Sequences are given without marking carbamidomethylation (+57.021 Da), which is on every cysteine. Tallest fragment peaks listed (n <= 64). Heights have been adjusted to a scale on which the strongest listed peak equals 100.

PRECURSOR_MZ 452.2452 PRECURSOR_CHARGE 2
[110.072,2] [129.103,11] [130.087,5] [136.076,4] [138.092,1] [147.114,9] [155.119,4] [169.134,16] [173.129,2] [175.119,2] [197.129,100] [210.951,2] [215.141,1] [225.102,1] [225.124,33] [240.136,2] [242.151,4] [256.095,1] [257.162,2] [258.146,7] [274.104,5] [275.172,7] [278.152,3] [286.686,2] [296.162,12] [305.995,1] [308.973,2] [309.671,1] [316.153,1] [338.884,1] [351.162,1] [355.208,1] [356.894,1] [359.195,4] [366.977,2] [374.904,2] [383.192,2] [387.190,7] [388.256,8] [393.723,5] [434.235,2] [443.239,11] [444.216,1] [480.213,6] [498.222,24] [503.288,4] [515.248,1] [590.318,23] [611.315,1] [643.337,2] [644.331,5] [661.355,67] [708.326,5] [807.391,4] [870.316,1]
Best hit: [+42.0106]-TVASDLQK (0.99)
Modifications: acetylation on the N-terminus
Precursor error: +5.5 ppm
Explained intensity: 57%
Bonds covered: 6 of 7
Species: Homo sapiens
Observed mass: 902.476 Da
Order taken from the database: T1-V2
Fragment annotation: 147.114 y1; 275.172 y2; 388.256 y3; 503.288 y4; 590.318 y5; 661.355 y6; 129.103 y1-H2O; 130.087 y1-NH3; 257.162 y2-H2O; 258.146 y2-NH3; 644.331 y6-NH3; 225.124 b2-H2O; 296.162 b3-H2O; 383.192 b4-H2O; 498.222 b5-H2O; 215.141 a2; 443.239 precursor-H2O++; 242.151 int LQ; 256.095 int ASD-H2O; 274.104 int ASD; 316.153 int SDL; 387.190 int ASDL

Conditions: Source organism: Homo sapiens. The proteins underwent trypsin digestion. Method used for fragmentation: HCD.